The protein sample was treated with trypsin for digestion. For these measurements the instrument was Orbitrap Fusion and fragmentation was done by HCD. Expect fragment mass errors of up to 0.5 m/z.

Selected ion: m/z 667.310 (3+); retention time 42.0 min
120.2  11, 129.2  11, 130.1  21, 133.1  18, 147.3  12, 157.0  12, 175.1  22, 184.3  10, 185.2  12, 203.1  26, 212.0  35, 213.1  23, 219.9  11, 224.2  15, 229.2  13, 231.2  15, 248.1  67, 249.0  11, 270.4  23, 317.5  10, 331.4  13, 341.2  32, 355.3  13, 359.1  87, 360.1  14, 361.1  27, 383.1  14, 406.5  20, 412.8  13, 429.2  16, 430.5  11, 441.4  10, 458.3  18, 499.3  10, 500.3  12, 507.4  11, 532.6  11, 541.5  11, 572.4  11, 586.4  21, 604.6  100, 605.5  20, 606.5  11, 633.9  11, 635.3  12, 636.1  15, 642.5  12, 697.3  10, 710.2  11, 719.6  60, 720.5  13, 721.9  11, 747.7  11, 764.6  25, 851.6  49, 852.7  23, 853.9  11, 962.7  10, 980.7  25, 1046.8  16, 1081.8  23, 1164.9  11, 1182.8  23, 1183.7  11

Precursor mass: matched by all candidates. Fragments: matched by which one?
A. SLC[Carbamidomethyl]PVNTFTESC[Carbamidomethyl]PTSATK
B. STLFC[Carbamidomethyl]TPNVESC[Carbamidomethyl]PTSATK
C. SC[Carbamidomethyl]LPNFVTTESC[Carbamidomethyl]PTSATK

Chosen: C (SC[Carbamidomethyl]LPNFVTTESC[Carbamidomethyl]PTSATK).

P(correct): 0.99
Labelled peaks:
147.3	y1
406.5	y4
507.4	y5
604.6	y6
764.6	y7
383.1	y7 2+
851.6	y8
980.7	y9
1081.8	y10
541.5	y10 2+
1182.8	y11
458.3	b4
572.4	b5
719.6	b6
747.7	b13 2+
129.2	y1-H2O
430.5	a4
248.1	b2 or y2
120.2	imm. F
605.5	y6 iso1
720.5	b6 iso1
852.7	y8 iso1
1183.7	y11 iso1